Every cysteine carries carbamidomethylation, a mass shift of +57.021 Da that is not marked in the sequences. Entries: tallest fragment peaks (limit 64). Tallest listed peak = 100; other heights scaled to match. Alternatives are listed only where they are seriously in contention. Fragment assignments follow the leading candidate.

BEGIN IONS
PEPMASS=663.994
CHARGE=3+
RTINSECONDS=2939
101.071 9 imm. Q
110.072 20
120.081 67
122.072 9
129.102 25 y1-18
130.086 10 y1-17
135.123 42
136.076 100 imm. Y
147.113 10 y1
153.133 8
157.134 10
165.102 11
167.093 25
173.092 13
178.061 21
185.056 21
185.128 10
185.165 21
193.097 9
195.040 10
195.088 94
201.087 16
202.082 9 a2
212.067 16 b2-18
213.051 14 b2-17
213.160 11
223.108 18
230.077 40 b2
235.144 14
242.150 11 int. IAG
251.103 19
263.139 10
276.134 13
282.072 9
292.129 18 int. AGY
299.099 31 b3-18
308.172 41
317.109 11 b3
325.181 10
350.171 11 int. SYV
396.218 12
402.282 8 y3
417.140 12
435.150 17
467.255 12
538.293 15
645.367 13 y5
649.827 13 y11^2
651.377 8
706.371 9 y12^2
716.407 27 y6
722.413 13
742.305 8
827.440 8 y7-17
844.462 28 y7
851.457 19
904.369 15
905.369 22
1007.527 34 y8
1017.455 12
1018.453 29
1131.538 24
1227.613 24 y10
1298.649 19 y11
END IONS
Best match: DNSYVIAGYYQANERVK, 99%
Mods: none
Monoisotopic mass: 1988.9592 Da
Intensity explained: 39%
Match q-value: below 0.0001
Precursor neutral mass: 1988.960 Da

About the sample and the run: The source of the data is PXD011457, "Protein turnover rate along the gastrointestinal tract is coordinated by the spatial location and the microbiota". The sample derives from Mus musculus. Recorded for this sample: fraction: SAX fraction pH 3. Cleavage enzyme: trypsin. The technique used to fragment the peptides was HCD.